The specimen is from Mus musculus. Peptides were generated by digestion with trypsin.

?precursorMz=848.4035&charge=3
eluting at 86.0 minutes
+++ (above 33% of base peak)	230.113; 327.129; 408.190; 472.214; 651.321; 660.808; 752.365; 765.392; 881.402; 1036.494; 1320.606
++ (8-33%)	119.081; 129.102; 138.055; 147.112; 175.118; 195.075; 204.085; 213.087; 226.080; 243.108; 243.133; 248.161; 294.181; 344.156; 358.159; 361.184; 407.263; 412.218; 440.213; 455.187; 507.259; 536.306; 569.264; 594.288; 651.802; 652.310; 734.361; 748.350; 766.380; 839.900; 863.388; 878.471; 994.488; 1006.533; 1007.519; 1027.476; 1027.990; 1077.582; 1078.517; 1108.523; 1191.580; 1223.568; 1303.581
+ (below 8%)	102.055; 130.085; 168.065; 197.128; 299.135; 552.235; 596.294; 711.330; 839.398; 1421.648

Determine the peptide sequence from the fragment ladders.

Precursor m/z = 848.4035, charge = 3+, neutral mass = 2542.189 Da.

y ions, from the C-terminus, starting at water plus a proton (19.018):
y1 147.112: +128.094 = K
y2 248.161: +101.049 = T
y3 408.190: +160.029 = C(+57.02)
y4 507.259: +99.069 = V
y5 594.288: +87.029 = S
y6 651.321: +57.033 = G
y7 752.365: +101.044 = T
y8 881.402: +129.037 = E
y9 994.488: +113.086 = L/I
y10 1108.523: +114.035 = N
y12 1320.606: +212.083 = a mass that would fit D + P
y13 1421.648: +101.042 = T
Subtracting the last y ion from MH+: 1121.55 = residues not identified by this step

From a start of one proton (1.007), the b ions read from the N-terminal end:
b2 230.113: +229.106 = a mass that would fit Q + T
b3 344.156: +114.043 = N
b4 472.214: +128.058 = Q
b5 569.264: +97.050 = P
b7 765.392: +196.128 = a mass that would fit P + V
b8 878.471: +113.079 = L/I
b9 1007.519: +129.048 = E

Joining the ladders at b 1007.519 and y 1421.648: 115.04 = D

So far the sequence reads <gap 229.106>NQP<gap 196.128>LEDT<gap 212.083>NLETGSVC(+57.02)TK, with masses in place of the unread parts. I and L are not distinguished.

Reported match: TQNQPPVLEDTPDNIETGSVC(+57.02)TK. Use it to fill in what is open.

The gap of 229.106 is TQ, calculated 229.106.
The gap of 196.128 is PV, calculated 196.121.
The gap of 212.083 is PD, calculated 212.080.
Its calculated mass is 2542.186 Da, and the precursor gives 2542.189.

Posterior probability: 99%
Assigned peaks: {"y1": 147.112, "y2": 248.161, "y3": 408.190, "y4": 507.259, "y5": 594.288, "y6": 651.321, "y7": 752.365, "y8": 881.402, "y9": 994.488, "y10": 1108.523, "y12": 1320.606, "y12++": 660.808, "y13": 1421.648, "y13++": 711.330, "y19++": 1036.494, "b2": 230.113, "b3": 344.156, "b4": 472.214, "b5": 569.264, "b7": 765.392, "b8": 878.471, "b9": 1007.519, "y1-H2O": 129.102, "y1-NH3": 130.085, "y8-H2O": 863.388, "y12-NH3": 1303.581, "y12-H2O++": 651.802, "y19-H2O++": 1027.476, "y19-NH3++": 1027.990, "b2-NH3": 213.087, "b3-NH3": 327.129, "b4-NH3": 455.187, "b5-NH3": 552.235, "b7-NH3": 748.350, "PV internal": 197.128, "QN internal": 243.108, "LE internal": 243.133, "PPV internal": 294.181, "LED internal": 358.159, "PPVL internal": 407.263, "PDNI internal": 440.213, "PPVLE internal": 536.306, "imm E": 102.055}